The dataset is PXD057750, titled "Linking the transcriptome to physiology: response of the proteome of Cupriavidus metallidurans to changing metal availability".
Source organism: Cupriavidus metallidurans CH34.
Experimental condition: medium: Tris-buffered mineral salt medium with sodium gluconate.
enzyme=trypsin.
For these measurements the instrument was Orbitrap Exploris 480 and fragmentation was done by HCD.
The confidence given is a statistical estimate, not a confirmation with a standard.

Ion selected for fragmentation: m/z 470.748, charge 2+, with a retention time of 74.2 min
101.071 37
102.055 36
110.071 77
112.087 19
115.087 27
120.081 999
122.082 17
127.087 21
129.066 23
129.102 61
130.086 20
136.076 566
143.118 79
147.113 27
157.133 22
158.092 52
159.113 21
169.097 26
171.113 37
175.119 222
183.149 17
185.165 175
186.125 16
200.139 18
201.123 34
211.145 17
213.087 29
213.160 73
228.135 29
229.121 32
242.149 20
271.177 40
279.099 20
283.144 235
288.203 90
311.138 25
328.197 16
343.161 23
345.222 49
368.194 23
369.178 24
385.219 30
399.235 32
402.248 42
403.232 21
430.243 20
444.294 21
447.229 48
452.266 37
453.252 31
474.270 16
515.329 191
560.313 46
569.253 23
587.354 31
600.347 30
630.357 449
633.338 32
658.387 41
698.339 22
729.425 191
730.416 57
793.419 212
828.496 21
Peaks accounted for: {"120.081": "immonium F", "136.076": "immonium Y", "630.357": "y5", "283.144": "a2", "175.119": "y1", "793.419": "y6", "515.329": "y4", "288.203": "y2", "158.092": "y1-NH3", "402.248": "y3", "271.177": "y2-NH3", "385.219": "y3-NH3", "228.135": "int. LN", "311.138": "b2", "343.161": "int. DLN", "279.099": "int. YD", "112.087": "immonium R-NH3", "200.139": "int. LN-CO"}
Candidate peptides:
* FYDLNLR, almost certain, 99%
Modified residues: none | Formula: C44H65N11O12 | Matched intensity: 65% | Bond coverage: 6 of 6 | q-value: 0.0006 | Source protein: Soluble lytic murein transglycosylase (Rmet_0176, Q1LS14)
Likely interfering peptide: LVAALEGLR (2+), giving b2 213.160, y3 345.222, y4 474.270, y5 587.354, y6 658.387, y7 729.425, y8 828.496